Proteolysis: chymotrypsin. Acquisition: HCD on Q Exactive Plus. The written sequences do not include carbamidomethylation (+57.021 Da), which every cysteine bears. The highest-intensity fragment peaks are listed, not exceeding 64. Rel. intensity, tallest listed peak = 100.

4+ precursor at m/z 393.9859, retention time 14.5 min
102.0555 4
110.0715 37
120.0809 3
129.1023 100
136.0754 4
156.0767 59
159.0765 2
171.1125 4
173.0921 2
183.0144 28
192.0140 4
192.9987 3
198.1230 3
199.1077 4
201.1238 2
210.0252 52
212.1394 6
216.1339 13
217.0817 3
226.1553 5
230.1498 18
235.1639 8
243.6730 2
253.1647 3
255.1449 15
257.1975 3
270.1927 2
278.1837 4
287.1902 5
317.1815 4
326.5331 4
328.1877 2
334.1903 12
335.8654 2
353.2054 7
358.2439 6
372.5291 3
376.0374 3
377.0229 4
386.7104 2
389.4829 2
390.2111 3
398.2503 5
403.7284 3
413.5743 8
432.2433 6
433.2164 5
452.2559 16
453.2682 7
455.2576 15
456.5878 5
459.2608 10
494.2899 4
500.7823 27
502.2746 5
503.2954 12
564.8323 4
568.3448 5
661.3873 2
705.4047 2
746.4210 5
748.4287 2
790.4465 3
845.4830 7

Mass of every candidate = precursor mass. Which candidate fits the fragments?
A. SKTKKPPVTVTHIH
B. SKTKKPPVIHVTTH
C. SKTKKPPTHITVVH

The answer is SKTKKPPTHITVVH, option C.

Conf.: very strong
Labelled peaks: H immonium (110.0715) | y1 (156.0767) | b2-H2O (198.1230) | b2-NH3 (199.1077) | internal TV (201.1238) | internal KT-H2O (212.1394) | b2 (216.1339) | internal KP (226.1553) | internal KT (230.1498) | y2 (255.1449) | internal KK (257.1975) | b5-H2O(2+) (278.1837) | b5(2+) (287.1902) | b3 (317.1815) | y9(3+) (334.1903) | b9(3+) (335.8654) | y6(2+) (353.2054) | internal KTK (358.2439) | prec-H2O(4+) (389.4829) | y7(2+) (403.7284) | internal PPTH (433.2164) | y8(2+) (452.2559) | y12(3+) (453.2682) | y4 (455.2576) | b9-H2O(2+) (494.2899) | y9(2+) (500.7823) | b9(2+) (503.2954) | y10(2+) (564.8323) | y5 (568.3448) | y6 (705.4047)